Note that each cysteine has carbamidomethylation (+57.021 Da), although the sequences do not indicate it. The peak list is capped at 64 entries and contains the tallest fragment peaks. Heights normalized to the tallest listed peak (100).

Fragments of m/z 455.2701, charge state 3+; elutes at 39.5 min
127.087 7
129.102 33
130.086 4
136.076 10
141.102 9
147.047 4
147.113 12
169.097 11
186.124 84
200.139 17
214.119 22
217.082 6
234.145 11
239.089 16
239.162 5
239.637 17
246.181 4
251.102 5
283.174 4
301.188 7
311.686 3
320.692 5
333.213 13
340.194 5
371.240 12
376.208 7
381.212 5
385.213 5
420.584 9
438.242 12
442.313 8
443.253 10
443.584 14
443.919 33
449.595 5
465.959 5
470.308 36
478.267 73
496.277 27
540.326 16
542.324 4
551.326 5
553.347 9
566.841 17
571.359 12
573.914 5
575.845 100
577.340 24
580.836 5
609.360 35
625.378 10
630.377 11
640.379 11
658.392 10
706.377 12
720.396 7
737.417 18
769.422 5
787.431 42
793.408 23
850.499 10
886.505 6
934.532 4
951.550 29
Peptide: NVAKTIQLYSVK
Chance of being right: 99%
Competing matches: none found
Modifications: none
Monoisotopic mass: 1362.7871 Da
Mass error: +1.0 ppm
Cleavages seen: 11 of 11
Source protein: Conserved oligomeric Golgi complex subunit 5 (COG5, Q9UP83)
Protein positions: 541-552
Taxon: Homo sapiens
Assignments: 575.845 y10++ | 186.124 a2+ | 478.267 y4-H2O+ | 609.360 y5+ | 129.102 y1-H2O+ | 951.550 y8+ | 496.277 y4+ | 214.119 b2+ | 737.417 y6+ | 566.841 y10-H2O++ | 239.637 y4-H2O++ | 200.139 internal AK | 540.326 y9++ | 333.213 y3+ | 147.113 y1+ | 850.499 y7+ | 625.378 y11++ | 136.076 imm(Y) | 720.396 y6-NH3+ | 301.188 internal AKT | 449.595 parent-NH3+++ | 251.102 internal YS | 246.181 y2+ | 283.174 internal AKT-H2O | 130.086 y1-NH3+ | 934.532 y8-NH3+

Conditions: The sample was sourced from Homo sapiens. Protease: trypsin. Fragmentation | HCD.